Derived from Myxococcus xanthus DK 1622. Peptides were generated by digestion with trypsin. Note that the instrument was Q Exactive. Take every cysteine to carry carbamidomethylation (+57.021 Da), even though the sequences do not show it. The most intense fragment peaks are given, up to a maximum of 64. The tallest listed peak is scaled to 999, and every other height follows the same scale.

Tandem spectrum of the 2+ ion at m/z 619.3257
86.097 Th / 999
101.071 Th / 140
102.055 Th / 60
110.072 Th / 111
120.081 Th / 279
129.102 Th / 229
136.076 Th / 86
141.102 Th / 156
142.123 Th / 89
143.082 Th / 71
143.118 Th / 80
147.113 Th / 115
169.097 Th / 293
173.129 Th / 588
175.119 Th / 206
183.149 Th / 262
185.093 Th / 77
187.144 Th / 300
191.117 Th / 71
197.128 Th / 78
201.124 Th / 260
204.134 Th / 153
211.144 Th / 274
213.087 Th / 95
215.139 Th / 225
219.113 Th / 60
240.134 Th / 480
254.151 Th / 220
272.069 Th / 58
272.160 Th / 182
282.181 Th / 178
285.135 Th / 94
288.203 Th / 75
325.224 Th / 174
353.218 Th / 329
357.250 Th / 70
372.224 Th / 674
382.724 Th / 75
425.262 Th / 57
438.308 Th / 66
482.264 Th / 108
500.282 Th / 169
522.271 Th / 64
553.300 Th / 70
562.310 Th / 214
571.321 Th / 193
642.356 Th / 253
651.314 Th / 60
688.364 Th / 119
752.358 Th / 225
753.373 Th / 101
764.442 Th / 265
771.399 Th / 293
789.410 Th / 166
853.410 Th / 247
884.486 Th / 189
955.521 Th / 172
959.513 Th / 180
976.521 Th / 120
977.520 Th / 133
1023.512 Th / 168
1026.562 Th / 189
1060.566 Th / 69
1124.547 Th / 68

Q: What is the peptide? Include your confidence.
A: ITGLTTEIM[Oxidation]SR
Reliability: almost certain, 99%

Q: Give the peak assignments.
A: 86.097 [imm(L/I)] | 102.055 [imm(E)] | 175.119 [y(1)] | 187.144 [a(2)] | 197.128 [b(2)-H2O] | 215.139 [b(2)] | 254.151 [b(3)-H2O] | 272.160 [b(3)] | 522.271 [y(4)] | 651.314 [y(5)] | 688.364 [y(6)-CH4SO] | 752.358 [y(6)] | 789.410 [y(7)-CH4SO] | 853.410 [y(7)] | 959.513 [y(9)-CH4SO] | 1023.512 [y(9)] | 1060.566 [y(10)-CH4SO]
Probable second peptide in the scan: LPAALEAAGAPAGK, charge 2, m/z 618.85; its peaks: 147.113 [y(1)] | 204.134 [y(2)] | 211.144 [b(2)] | 282.181 [b(3)] | 353.218 [b(4)] | 372.224 [y(4)] | 500.282 [y(6)] | 571.321 [y(7)] | 642.356 [y(8)] | 771.399 [y(9)] | 884.486 [y(10)] | 955.521 [y(11)] | 1026.562 [y(12)]